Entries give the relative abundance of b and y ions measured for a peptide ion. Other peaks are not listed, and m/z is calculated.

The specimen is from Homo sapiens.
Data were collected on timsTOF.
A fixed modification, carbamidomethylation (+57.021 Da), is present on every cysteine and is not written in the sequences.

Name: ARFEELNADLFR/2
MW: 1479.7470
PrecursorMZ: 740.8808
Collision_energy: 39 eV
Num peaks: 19
228.146 8 b2
322.187 22 y2
375.214 9 b3
435.271 100 y3
504.257 18 b4
550.298 28 y4
621.336 20 y5
633.299 28 b5
735.378 18 y6
746.383 22 b6
848.462 16 y7
860.426 11 b7
931.463 8 b8
977.505 18 y8
1046.490 42 b9
1106.548 15 y9
1159.574 19 b10
1253.616 14 y10
1306.643 5 b11

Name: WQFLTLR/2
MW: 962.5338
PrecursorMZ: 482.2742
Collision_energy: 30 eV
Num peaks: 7
288.203 13 y2
315.145 9 b2
389.251 29 y3
462.214 8 b3
502.335 33 y4
649.403 100 y5
777.462 59 y6

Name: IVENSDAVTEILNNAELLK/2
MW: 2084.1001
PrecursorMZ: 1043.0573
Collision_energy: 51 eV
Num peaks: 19
260.197 66 y2
373.281 100 y3
456.245 25 b4
502.324 62 y4
543.277 81 b5
658.304 41 b6
687.404 54 y6
729.341 76 b7
801.446 43 y7
828.410 58 b8
914.531 89 y8
929.457 43 b9
1027.615 62 y9
1058.500 44 b10
1156.657 28 y10
1257.705 68 y11
1356.773 18 y12
1427.810 48 y13
1629.869 39 y15

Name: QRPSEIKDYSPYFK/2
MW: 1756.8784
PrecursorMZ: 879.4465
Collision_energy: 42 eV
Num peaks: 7
554.297 65 y4
598.294 100 b5
641.329 51 y5
711.378 58 b6
919.420 79 y7
954.500 27 b8
1464.712 58 b12

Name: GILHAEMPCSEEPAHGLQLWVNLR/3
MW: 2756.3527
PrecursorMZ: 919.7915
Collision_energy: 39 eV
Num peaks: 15
421.256 48 b4
492.293 42 b5
621.336 36 b6
687.394 38 y5
702.399 100 y12^2
752.376 41 b7
830.366 55 b15^2
849.429 47 b8
915.419 55 b17^2
928.536 44 y7
1003.499 68 y17^2
1069.020 38 y18^2
1098.642 16 y9
1133.541 42 y19^2
1169.059 32 y20^2

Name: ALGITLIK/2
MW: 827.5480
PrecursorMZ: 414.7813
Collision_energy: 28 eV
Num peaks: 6
355.234 37 b4
456.282 45 b5
474.329 69 y4
587.413 46 y5
644.434 100 y6
757.518 18 y7

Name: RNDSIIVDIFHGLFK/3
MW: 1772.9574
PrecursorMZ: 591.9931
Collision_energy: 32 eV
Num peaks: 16
386.178 34 b3
464.287 51 y4
473.210 100 b4
538.300 67 y9^2
586.294 46 b5
594.842 42 y10^2
601.346 5 y5
684.357 21 b12^2
699.378 69 b6
740.899 36 b13^2
748.414 39 y6
752.414 44 y13^2
798.447 57 b7
861.498 19 y7
913.474 31 b8
976.525 30 y8

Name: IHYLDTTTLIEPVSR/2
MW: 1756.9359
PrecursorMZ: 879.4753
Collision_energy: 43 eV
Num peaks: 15
251.150 56 b2
262.151 39 y2
414.214 36 b3
458.272 100 y4
527.298 39 b4
587.315 49 y5
700.399 21 y6
743.372 44 b6
813.483 24 y7
914.531 45 y8
945.468 21 b8
1015.578 14 y9
1116.626 52 y10
1231.653 6 y11
1344.737 46 y12

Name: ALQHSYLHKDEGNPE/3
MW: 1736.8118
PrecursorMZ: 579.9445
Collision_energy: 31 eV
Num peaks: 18
245.113 86 y2
313.187 28 b3
450.246 22 b4
537.278 12 b5
539.793 27 b9^2
597.307 49 b10^2
661.828 31 b11^2
690.339 92 b12^2
700.341 29 b6
747.360 100 b13^2
777.353 27 y13^2
788.342 19 y7
795.887 21 b14^2
813.425 51 b7
925.401 13 y8
950.484 22 b8
1078.579 13 b9
1288.580 10 y11

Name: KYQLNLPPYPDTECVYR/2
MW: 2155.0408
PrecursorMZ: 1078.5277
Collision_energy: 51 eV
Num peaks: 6
597.281 89 y4
647.351 61 b5
760.435 61 b6
857.488 76 b7
1039.451 100 y8
1396.620 23 y11

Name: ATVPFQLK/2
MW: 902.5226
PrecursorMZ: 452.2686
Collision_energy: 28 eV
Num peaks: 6
388.255 17 y3
535.324 11 y4
632.377 100 y5
644.340 28 b6
731.445 28 y6
832.493 11 y7

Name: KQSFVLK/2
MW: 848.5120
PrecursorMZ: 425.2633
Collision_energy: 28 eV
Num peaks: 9
260.197 86 y2
344.193 71 b3
359.265 82 y3
491.261 62 b4
506.334 100 y4
590.330 92 b5
593.366 72 y5
703.414 54 b6
721.424 68 y6

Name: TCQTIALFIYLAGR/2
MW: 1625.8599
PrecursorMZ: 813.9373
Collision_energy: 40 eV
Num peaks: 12
416.262 100 y4
491.192 56 b4
579.325 70 y5
604.276 28 b5
675.313 95 b6
692.409 74 y6
839.477 65 y7
935.466 24 b8
952.561 58 y8
1023.599 20 y9
1136.683 27 y10
1237.730 21 y11